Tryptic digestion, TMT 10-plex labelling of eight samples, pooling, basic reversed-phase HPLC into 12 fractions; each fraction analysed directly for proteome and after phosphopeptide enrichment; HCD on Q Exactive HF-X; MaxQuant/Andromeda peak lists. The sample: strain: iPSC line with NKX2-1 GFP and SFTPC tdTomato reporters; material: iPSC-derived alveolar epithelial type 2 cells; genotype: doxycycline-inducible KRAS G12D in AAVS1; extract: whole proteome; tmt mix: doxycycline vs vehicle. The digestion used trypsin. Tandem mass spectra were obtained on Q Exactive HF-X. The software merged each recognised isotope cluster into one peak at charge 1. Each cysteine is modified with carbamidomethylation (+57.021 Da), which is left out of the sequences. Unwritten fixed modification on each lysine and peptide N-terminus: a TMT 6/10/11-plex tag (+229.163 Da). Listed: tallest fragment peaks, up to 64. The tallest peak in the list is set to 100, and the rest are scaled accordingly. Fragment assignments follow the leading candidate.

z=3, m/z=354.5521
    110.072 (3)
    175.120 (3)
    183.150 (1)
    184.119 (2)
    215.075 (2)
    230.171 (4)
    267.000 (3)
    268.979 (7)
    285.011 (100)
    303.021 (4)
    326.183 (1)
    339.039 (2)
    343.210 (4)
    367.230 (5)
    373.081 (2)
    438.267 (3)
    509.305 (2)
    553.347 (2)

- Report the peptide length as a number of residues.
  The peptide is 8 residues long.

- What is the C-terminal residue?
  Arginine, R.

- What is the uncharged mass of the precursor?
  Applying (m/z − 1.00728) × 3 yields 1060.634 Da.

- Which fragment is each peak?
  y1 +R (175.120), y3 +PA (343.210), y5 +PL (553.347), b1 +H (367.230), b1^2 (184.119), b2 +A (438.267), b3 +A (509.305), y3-NH3 (326.183), imm(H) (110.072), whole tag (230.171)

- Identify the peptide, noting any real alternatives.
  1. HAAPLPAR | 99%

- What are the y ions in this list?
  y1, y3 and y5.